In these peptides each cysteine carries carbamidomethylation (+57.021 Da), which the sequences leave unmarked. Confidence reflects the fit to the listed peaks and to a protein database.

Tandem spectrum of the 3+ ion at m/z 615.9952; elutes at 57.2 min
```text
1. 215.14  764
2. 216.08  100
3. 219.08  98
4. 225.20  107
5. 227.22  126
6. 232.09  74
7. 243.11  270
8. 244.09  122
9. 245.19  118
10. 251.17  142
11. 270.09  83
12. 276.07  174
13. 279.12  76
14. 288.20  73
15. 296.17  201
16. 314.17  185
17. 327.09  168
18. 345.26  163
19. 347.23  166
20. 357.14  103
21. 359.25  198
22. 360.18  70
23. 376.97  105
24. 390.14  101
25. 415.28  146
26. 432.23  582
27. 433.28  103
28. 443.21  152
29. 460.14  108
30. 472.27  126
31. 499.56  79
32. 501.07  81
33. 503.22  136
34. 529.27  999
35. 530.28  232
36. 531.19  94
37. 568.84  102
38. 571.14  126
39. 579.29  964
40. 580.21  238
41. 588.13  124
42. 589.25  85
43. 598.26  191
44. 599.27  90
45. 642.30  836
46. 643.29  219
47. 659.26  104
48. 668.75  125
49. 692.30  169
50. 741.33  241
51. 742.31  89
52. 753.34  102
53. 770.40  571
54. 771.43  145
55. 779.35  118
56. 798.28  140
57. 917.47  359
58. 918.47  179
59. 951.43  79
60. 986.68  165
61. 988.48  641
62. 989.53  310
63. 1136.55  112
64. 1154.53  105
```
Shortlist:
- MFIHIVGPGDSLFSIGR	very strong
Molecular formula: C85H132N22O22S
Share of listed intensity explained: 48%
Organism: Bacillus subtilis
Measured neutral mass: 1844.964 Da
Order not fixed by the main ion series: M1-F2, I3-H4, G7-P8, G9-D10, G16-R17
Peak assignments: 232.09 y2, 345.26 y3, 432.23 y4, 579.29 y5, 692.30 y6, 779.35 y7, 390.14 y7^2+, 951.43 y9, 659.26 y13^2+, 279.12 b2, 529.27 b4, 642.30 b5, 741.33 b6, 1154.53 b11, 1136.55 b11-H2O, 568.84 b11-H2O^2+, 251.17 a2, 770.40 a7, 433.28 y4 isotope, 530.28 b4 isotope, 580.21 y5 isotope, 643.29 b5 isotope, 742.31 b6 isotope

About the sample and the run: Derived from Bacillus subtilis subsp. subtilis NCIB 3610 = ATCC 6051 = DSM 10. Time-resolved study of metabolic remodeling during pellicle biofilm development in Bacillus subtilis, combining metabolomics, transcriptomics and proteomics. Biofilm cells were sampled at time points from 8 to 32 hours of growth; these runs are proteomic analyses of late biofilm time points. Conditions of this sample: strain: NCIB 3610; material: pellicle biofilm cells; time: 32 h. Peptides were produced with trypsin as the protease. Fragmentation used: HCD. Expect fragment mass errors of up to 0.5 m/z.